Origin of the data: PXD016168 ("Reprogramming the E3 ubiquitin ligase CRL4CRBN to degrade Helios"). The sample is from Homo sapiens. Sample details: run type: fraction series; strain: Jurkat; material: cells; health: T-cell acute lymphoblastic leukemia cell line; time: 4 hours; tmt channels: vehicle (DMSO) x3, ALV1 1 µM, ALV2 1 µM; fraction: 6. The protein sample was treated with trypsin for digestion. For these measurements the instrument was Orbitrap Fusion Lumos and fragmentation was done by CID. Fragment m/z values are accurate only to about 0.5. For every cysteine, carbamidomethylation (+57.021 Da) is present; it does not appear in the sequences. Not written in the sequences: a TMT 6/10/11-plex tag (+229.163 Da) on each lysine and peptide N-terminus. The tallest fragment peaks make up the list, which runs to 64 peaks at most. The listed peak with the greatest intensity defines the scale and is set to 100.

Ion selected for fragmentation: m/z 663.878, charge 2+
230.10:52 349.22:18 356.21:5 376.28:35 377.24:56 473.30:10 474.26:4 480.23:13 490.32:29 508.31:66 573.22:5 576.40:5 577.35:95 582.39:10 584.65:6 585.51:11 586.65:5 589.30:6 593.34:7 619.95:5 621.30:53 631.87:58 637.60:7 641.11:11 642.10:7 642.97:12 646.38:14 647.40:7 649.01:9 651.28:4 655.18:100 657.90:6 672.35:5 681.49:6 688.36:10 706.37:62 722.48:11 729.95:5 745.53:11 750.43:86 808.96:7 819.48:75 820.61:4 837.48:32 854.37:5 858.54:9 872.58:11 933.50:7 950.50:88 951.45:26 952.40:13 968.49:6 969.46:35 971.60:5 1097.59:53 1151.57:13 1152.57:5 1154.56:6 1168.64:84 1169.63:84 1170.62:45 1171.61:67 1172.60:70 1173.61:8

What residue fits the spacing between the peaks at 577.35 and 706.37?
With a residue mass of 129.04, glutamate (E) matches the gap of 129.02.

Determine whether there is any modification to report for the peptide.
None to report.

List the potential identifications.
FMLESNK
Chance of being right: 0.99

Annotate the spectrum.
a1	349.22
y1	376.28
b1	377.24
y2-NH3	473.30
y2-NH3 isotope	474.26
a2	480.23
y2	490.32
b2	508.31
y3	577.35
a3	593.34
b3	621.30
precursor-H2O^2	655.18
y4-H2O	688.36
y4	706.37
b4	750.43
y5	819.48
y5 isotope	820.61
b5	837.48
y6	950.50

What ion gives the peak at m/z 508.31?
m/z 508.31 is identified as b2, representing the first 2 residues (FM), charge 1+.

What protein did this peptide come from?
LIX1-like protein (LIX1L, Q8IVB5), residues 217 to 223.